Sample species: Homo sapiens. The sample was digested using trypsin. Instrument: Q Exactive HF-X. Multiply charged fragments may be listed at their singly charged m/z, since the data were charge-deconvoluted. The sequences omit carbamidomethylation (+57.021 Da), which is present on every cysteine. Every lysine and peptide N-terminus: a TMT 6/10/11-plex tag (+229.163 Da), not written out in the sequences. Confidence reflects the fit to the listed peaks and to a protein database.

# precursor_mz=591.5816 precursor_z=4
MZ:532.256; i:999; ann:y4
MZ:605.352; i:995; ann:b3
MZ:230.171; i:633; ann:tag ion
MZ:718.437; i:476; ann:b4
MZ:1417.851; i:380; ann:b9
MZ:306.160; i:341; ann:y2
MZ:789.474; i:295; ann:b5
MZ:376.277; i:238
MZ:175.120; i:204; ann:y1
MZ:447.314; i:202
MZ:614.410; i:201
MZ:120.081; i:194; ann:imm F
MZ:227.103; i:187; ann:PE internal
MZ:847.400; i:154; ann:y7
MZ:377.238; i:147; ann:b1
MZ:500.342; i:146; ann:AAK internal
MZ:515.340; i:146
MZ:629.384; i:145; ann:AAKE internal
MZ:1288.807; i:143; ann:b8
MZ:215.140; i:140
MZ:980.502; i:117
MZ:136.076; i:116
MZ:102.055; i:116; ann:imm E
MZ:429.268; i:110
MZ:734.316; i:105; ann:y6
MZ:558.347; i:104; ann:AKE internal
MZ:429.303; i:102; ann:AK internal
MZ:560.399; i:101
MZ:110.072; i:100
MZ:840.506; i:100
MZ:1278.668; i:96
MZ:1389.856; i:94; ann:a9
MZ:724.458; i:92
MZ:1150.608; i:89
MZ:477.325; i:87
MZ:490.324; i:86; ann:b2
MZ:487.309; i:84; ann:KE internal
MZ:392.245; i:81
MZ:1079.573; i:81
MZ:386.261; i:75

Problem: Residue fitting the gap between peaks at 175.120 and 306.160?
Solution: A difference of 131.040 is observed; it matches methionine (M), residue mass 131.040.

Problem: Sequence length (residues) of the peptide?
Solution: Length: 17 residues.

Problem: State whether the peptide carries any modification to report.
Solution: No modification to report.

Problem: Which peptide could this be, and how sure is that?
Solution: FIDIAAAKEVLSDPEMR (very high, 99%)